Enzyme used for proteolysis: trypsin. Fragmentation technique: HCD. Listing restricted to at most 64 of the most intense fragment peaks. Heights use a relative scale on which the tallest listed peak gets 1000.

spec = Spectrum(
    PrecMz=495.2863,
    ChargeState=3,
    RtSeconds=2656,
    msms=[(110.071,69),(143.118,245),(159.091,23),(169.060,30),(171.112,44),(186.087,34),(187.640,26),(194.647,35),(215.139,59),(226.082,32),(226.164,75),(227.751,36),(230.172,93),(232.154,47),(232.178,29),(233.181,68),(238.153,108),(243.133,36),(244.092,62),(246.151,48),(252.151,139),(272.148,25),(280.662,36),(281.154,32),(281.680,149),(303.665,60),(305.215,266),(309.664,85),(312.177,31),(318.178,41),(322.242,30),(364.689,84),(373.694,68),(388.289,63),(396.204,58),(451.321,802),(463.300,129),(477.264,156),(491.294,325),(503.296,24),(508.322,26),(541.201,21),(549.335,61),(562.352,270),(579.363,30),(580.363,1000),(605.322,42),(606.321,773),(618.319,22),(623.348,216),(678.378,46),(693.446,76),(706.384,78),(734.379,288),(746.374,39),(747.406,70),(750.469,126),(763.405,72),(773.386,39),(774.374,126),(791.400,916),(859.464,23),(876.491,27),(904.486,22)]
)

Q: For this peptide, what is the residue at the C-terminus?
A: That is lysine (K).

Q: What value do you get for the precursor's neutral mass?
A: 1482.837 Da = 3 × (m/z − 1.00728).

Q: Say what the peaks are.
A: 451.321 y1 | 226.164 y1(2+) | 580.363 y2 | 693.446 y3 | 750.469 y4 | 491.294 b1 | 606.321 b2 | 734.379 b3 | 791.400 b4 | 904.486 b5 | 562.352 y2-H2O | 281.680 y2-H2O(2+) | 773.386 b4-H2O | 774.374 b4-NH3 | 463.300 a1 | 706.384 a3 | 763.405 a4 | 876.491 a5 | 143.118 int. GL-CO | 171.112 int. GL | 186.087 int. QG | 215.139 int. LE-CO | 243.133 int. LE | 244.092 int. DQ | 159.091 W immonium | 305.215 tag ion

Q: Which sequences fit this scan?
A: (tmtpro)-WDQGLEK(tmtpro)
Estimated confidence: confident

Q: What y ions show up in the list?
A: y1, y2, y3 and y4.

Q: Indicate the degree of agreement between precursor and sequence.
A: The m/z should be 495.2849 in theory, so the error is +2.9 ppm.

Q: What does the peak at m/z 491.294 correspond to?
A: m/z 491.294 is labelled b1, which refers to the first residue (W), charge 1+.